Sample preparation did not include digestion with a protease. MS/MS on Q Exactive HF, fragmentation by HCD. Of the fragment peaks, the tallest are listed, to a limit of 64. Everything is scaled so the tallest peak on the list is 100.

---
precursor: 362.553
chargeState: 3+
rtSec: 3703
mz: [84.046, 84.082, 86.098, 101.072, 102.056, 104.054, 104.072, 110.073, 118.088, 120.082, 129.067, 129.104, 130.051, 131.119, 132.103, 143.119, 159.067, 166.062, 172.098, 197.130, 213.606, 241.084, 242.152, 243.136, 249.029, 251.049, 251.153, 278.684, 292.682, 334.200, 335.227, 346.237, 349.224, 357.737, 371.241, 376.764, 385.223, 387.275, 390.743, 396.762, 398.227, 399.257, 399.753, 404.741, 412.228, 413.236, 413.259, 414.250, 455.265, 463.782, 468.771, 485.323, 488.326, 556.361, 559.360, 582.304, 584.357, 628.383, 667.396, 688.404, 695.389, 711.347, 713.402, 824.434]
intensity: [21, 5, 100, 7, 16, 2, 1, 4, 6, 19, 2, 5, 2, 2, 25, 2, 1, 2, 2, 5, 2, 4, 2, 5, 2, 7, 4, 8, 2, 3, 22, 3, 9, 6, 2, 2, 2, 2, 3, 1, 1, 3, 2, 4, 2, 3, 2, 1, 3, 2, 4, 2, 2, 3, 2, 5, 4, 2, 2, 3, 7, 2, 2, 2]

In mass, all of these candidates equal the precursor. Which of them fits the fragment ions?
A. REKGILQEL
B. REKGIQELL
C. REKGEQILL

A, sequence REKGILQEL. Matched b and y ions per candidate: 6 for A, 4 for B and 2 for C.

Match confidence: 0.98
Fragment matches: 84.046 is Imm-E-H2O, 84.082 is Imm-K-NH3, 86.098 is Imm-L/I, 101.072 is Imm-Q, 102.056 is Imm-E, 132.103 is y1, 242.152 is internal-LQ, 243.136 is y2-H2O, 292.682 is b5++, 349.224 is b6++, 404.741 is b7-NH3++, 413.259 is b7++, 414.250 is b3, 468.771 is b8-H2O++, 556.361 is a5, 584.357 is b5